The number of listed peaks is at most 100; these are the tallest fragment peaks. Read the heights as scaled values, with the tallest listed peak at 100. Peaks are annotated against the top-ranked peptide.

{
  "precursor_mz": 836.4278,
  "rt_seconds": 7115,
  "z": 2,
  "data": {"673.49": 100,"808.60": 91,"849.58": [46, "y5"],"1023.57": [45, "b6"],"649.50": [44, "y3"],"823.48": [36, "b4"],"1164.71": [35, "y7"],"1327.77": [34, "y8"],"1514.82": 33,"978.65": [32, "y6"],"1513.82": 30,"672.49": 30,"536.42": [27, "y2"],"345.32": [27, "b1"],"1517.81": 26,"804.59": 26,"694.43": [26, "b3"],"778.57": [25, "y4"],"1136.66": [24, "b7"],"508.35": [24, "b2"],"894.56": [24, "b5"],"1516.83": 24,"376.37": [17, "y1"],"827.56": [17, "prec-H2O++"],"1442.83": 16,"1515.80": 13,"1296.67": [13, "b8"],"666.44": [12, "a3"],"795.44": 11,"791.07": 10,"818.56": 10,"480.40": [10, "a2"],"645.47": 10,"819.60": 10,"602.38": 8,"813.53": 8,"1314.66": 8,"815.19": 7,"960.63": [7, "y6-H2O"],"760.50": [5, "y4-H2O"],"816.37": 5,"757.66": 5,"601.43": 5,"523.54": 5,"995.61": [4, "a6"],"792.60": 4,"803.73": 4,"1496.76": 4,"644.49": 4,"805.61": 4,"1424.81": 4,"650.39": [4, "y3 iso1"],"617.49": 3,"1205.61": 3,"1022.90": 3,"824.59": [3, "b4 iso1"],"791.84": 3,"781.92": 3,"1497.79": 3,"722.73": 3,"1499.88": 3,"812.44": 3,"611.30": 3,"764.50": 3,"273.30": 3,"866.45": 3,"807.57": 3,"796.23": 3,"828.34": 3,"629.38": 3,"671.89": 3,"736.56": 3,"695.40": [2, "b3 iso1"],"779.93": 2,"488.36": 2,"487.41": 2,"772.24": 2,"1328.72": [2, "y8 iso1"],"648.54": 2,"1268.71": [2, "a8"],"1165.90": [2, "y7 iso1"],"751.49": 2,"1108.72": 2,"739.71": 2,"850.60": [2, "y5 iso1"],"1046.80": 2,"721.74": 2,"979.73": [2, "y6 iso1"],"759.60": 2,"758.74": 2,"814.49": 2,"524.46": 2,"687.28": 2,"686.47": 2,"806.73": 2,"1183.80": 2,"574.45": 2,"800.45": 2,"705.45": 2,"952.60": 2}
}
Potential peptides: {"[TMT6plex]-DYWEAELC[Carbamidomethyl]K[TMT6plex]": 0.99}
Formula: C70[13C]8H116N14[15N]2O22S
Calculated monoisotopic mass: 1670.8380 Da
Mass error: +1.8 ppm
Intensity explained: 47%
Bonds covered: 8 of 8
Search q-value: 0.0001
Protein: Nucleosome-remodeling factor subunit BPTF (BPTF, Q12830)
Location: 510-518
Measured neutral mass: 1670.841 Da

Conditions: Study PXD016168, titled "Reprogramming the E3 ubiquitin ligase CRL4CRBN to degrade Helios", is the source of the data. In terms of species, the sample is from Homo sapiens. Conditions of this sample: run type: fraction series; strain: Jurkat; material: cells; health: T-cell acute lymphoblastic leukemia cell line; time: 4 hours; tmt channels: vehicle (DMSO) x3, ALV1 1 µM, ALV2 1 µM; fraction: 17. Digestion enzyme: trypsin. Instrument used: Orbitrap Fusion Lumos. Fragmentation used: CID. Fragment tolerance: 0.5 m/z.